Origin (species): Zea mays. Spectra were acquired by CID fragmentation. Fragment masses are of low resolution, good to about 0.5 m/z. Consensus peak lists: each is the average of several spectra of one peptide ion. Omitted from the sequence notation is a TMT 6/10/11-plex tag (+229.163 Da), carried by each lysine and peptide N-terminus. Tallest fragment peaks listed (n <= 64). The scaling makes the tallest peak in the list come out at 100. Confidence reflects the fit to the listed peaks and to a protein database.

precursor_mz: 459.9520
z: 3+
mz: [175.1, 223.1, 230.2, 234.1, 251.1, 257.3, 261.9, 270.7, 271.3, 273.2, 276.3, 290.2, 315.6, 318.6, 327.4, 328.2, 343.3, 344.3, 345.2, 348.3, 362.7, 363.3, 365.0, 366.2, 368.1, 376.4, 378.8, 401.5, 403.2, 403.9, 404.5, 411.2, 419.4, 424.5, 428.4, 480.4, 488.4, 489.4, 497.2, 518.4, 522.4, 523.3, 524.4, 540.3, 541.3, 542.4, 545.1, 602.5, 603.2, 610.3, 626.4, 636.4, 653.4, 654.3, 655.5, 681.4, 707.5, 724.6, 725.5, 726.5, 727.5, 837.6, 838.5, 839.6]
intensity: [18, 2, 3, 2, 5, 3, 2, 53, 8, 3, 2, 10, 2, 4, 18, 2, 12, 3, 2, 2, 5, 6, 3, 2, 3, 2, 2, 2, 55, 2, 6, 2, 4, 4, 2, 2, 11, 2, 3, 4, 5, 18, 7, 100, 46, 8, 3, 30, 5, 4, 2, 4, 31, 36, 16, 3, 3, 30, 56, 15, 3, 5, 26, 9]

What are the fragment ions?
y(1) +R: 175.1
y(2) +D: 290.2
y(3) +L: 403.2
y(4) +H: 540.3
y(4) 2+: 270.7
y(5) +I: 653.4
y(5) 2+: 327.4
y(6) +A: 724.6
y(6) 2+: 362.7
y(7) +L: 837.6
y(7) 2+: 419.4
y(9) 2+ +PT: 518.4
b(1) +I: 343.3
b(4) +PTL: 654.3
b(5) +A: 725.5
b(6) +I: 838.5
b(7) 2+ +H: 488.4
b(9) 2+ +LD: 602.5
y(4)-H2O: 522.4
b(3)-H2O or y(4)-NH3: 523.3
b(4) isotope: 655.5
b(5) isotope: 726.5
b(6) isotope: 839.6

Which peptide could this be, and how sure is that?
IPTLAIHLDR (0.99)

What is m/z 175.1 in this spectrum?
The ion observed at m/z 175.1 is y(1). It represents the last residue (R), charge 1+.